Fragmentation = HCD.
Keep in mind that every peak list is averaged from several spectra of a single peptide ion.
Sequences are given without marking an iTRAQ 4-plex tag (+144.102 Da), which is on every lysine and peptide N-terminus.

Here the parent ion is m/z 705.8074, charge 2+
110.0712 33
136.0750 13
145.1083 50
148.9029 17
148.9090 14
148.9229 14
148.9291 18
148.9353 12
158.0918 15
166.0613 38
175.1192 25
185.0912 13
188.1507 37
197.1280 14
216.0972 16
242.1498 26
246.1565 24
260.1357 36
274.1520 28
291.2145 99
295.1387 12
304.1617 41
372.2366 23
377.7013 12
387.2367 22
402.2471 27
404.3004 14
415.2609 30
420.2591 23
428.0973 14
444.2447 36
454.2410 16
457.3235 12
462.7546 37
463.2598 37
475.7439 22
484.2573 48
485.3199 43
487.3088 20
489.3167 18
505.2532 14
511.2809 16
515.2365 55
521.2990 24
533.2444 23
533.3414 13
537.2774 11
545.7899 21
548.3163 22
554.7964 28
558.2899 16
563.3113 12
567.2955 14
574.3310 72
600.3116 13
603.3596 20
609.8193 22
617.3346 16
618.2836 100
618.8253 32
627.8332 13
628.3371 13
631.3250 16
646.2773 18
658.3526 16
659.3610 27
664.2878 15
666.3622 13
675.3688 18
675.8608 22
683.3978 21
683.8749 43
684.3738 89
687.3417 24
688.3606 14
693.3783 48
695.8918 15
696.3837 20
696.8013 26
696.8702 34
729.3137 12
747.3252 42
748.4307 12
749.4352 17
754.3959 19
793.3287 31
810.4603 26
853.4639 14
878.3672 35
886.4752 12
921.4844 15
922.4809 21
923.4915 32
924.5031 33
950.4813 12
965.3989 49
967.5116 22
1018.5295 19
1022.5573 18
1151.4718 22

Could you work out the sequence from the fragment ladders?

Precursor neutral mass is 1409.600 Da (m/z 705.8074, charge state 2+).

The y series is read from the C-terminus and starts from water plus a proton (19.018):
y1 175.1192: +156.1014 = R
y2 304.1617: +129.0425 = E
y ion 618.2836: +314.1219 = tentatively Q + W, order unknown
y ion 747.3252: +129.0416 = E
y ion 878.3672: +131.0420 = M
y ion 965.3989: +87.0317 = S
y ion 1151.4718: +186.0729 = W
Between the last y ion and the whole peptide (MH+): 259.14 = D with the terminal +144.10

b ladder, starting at 1.007 for a proton, read from the N-terminus:
b1 260.1357: +259.1284 = D with the terminal +144.10
b3 533.2444: +273.1087 = tentatively S + W, order unknown
b4 664.2878: +131.0434 = M
b5 793.3287: +129.0409 = E

Result: DWSME<314.1219>ER, incomplete where a mass is shown.

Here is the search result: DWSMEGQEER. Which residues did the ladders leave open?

314.1219: GQE, 314.123 by calculation
Calculated mass 1409.600 Da; observed 1409.600 Da.

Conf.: secure, 99%
Peak identities: {"y1": 175.12, "y2": 304.16, "y5": 618.28, "y6": 747.33, "y7": 878.37, "y8": 965.40, "y9": 1151.47, "b1": 260.14, "b3": 533.24, "b4": 664.29, "b5": 793.33, "y1-17": 158.09, "y6-18": 729.31, "b3-18": 515.24, "b4-18": 646.28, "a3": 505.25, "prec-18(2+)": 696.80, "whole tag": 145.11}